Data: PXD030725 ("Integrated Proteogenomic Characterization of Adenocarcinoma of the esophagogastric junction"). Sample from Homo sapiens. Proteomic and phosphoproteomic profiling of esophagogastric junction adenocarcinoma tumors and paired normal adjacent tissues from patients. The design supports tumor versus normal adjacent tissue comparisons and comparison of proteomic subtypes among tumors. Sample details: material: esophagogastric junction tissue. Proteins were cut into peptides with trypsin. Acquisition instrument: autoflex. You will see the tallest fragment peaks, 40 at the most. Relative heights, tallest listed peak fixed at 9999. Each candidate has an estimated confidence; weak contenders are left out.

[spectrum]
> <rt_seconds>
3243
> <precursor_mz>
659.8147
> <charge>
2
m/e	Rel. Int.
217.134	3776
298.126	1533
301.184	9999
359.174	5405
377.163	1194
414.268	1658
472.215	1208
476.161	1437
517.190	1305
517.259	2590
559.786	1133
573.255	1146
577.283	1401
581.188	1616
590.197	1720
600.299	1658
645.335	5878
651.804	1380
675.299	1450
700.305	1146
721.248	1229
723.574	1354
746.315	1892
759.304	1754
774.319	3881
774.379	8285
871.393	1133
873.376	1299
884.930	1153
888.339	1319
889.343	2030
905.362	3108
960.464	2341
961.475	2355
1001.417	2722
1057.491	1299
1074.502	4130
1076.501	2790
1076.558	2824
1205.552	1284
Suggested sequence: LMNWEC[Carbamidomethyl]AIPGK, 99%
Molecular formula: C58H91N15O16S2
Calculated monoisotopic mass: 1317.6210 Da
Precursor error: -4.6 ppm
Cleavages seen: 7 of 10
Source protein: SUMO-conjugating enzyme UBC9 (UBE2I, P63279)
Position in protein: 38-48
Organism: Homo sapiens
Precursor neutral mass: 1317.615 Da
Cleavage: one end was not made by the enzyme
Order not fixed by the main ion series: C6-A7, P9-K11
Fragment annotation: [(217.13, "a2"), (301.18, "y3"), (359.17, "b3"), (414.27, "y4"), (472.22, "y8-NH3(2+)"), (476.16, "int WEC[Carbamidomethyl]"), (590.20, "int NWEC[Carbamidomethyl]"), (645.34, "y6"), (774.38, "y7"), (888.34, "b7-NH3"), (905.36, "b7"), (960.46, "y8"), (961.48, "y8 13C"), (1001.42, "b8-NH3"), (1057.49, "y9-NH3"), (1074.50, "y9"), (1205.55, "y10")]